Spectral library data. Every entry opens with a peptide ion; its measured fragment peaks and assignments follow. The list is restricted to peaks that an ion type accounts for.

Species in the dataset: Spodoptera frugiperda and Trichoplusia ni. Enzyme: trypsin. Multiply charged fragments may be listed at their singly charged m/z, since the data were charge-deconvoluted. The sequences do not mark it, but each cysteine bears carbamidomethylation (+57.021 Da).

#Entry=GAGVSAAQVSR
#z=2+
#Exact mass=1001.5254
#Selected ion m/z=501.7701
Ion m/z | height | ion
129.066 | 15 | b2
129.102 | 61 | GV-CO internal
131.082 | 4 | SA-CO internal
141.066 | 6 | SA-H2O internal
157.097 | 6 | GV internal
158.092 | 4 | a3
159.077 | 6 | SA internal
172.108 | 2 | AQ-CO internal
175.119 | 21 | y1
186.087 | 35 | b3
187.108 | 7 | VS internal
200.103 | 7 | AQ internal
200.139 | 2 | QV-CO internal
226.119 | 3 | GVS-H2O internal
228.134 | 2 | QV internal
230.112 | 3 | SAA internal
244.130 | 4 | GVS internal
245.124 | 4 | y2-NH3
262.151 | 7 | y2
271.140 | 3 | AAQ internal
344.193 | 5 | y3-NH3
358.172 | 6 | SAAQ internal
361.219 | 6 | y3
472.252 | 2 | y4-NH3
489.279 | 9 | y4
560.315 | 25 | y5
631.352 | 23 | y6
700.374 | 3 | y7-H2O
701.363 | 3 | y7-NH3
718.384 | 100 | y7
817.451 | 4 | y8
874.473 | 10 | y9
Conf.: near certain

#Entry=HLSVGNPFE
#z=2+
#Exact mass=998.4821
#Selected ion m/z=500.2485
Ion m/z | height | ion
110.072 | 100 | imm. H
120.081 | 18 | imm. F
148.060 | 8 | y1
223.155 | 55 | a2
226.119 | 17 | SVG-H2O internal
244.129 | 11 | SVG internal
251.150 | 77 | b2
269.125 | 18 | GNP internal
494.274 | 8 | b5
591.288 | 6 | b6-NH3
608.315 | 56 | b6
645.298 | 9 | y6-NH3
Conf.: very likely